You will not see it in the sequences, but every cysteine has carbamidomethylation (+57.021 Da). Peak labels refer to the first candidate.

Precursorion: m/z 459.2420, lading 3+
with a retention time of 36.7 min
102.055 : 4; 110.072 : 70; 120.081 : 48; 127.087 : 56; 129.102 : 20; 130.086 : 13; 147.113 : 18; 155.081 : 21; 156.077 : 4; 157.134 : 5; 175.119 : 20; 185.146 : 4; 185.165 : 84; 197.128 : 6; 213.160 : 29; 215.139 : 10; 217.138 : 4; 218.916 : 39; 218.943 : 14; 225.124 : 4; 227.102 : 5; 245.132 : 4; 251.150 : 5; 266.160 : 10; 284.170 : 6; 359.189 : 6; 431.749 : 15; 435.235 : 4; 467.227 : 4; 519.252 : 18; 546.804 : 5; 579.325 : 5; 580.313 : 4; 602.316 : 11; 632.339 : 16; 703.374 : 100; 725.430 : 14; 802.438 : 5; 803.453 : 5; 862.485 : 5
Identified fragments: immonium E (102.055), immonium H (110.072), a2 (127.087), y1-H2O (129.102), y1-NH3 (130.086), y1 (147.113), b2 (155.081), y2-H2O (266.160), y2 (284.170), y7++ (431.749), y9++ (546.804), y10-H2O++ (602.316), y6 (725.430), y7 (862.485)
Call: GPEMVHNTLLHK (confidence 0.99)
Molecular formula: C60H98N18O17S; Calculated mass: 1374.7078 Da; Mass error: -2.6 ppm; Share of listed intensity explained: 37%; Bonds covered: 6 of 11; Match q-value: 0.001; Protein's organism: Drosophila melanogaster; Observed mass: 1374.704 Da; Residues whose order the peaks leave open: G1-P2, M4-V5, N7-L10

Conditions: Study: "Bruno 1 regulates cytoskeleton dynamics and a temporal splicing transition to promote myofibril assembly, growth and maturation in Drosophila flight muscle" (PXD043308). The specimen is from Drosophila melanogaster. Proteins were digested with trypsin. Tandem mass spectra were obtained on Q Exactive HF by means of HCD fragmentation.